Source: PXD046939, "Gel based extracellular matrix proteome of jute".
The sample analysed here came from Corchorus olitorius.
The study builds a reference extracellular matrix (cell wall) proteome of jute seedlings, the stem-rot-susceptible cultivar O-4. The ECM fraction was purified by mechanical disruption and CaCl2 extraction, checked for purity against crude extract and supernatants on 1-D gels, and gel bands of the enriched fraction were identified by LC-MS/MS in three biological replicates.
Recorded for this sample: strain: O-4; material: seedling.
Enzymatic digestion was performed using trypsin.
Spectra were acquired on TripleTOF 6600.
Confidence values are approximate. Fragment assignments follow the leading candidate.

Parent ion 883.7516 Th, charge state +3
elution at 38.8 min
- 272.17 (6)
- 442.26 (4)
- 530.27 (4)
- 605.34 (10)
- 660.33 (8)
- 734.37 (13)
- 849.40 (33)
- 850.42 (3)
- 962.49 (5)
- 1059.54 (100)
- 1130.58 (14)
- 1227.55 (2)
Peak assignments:
y2 +PR 272.17
y5 +YGL 605.34
y6 +E 734.37
y7 +D 849.40
y8 +I 962.49
y9 +P 1059.54
y9 2+ 530.27
y10 +A 1130.58
b7 660.33
b12 1227.55
Potential peptides: {"TSGGPFITTSYDYEAPIDEYGLPR": "strong"}
PTMs: none; Chemical formula: C120H173N27O41; Monoisotopic mass: 2648.2282 Da; Intensity explained: 96%; Bond coverage: 9 of 23; Species: Corchorus olitorius; Precursor neutral mass: 2648.233 Da